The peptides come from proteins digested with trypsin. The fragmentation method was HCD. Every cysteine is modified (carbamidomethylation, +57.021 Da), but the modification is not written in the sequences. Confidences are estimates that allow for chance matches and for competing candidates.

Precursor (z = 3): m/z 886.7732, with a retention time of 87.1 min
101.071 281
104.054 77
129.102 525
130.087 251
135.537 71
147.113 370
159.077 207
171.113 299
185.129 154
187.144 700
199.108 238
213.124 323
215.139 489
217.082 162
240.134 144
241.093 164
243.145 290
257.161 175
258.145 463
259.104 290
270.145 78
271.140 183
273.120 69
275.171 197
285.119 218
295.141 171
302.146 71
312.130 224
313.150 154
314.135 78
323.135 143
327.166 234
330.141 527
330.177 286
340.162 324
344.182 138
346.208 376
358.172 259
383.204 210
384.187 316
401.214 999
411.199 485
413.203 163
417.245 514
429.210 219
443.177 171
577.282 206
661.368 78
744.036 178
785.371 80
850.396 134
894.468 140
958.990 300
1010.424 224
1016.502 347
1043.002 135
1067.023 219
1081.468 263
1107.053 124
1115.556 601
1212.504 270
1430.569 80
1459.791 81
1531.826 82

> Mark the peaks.
mz,ion
147.113,y1 +K
275.171,y2 +Q
346.208,y3 +A
417.245,y4 +A
661.368,y6 +MI
1459.791,y13
894.468,y16(2+) +EQA
958.990,y17(2+) +E
1016.502,y18(2+) +D
1067.023,y19(2+) +T
1115.556,y20(2+) +P
159.077,b2 +AS
273.120,b4 +GG
330.141,b5 +G
429.210,b6 +V
129.102,y1-H2O
130.087,y1-NH3
257.161,y2-H2O
258.145,y2-NH3
1107.053,y20-NH3(2+)
312.130,b5-H2O
411.199,b6-H2O
302.146,a5
401.214,a6
259.104,SGGG internal
271.140,AAQ internal
314.135,PTD internal
358.172,QATG internal
413.203,VPTD internal
443.177,PTDE internal
101.071,imm. Q
104.054,imm. M

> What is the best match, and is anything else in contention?
  ASGGGVPTDEEQATGLEREIMIAAQK, very high, 99%

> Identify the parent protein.
Cytochrome c oxidase subunit 5B, mitochondrial (Cox5b, P19536), residues 31 to 56 (not unique: other genes encoding it, 1).

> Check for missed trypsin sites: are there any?
1: after R18.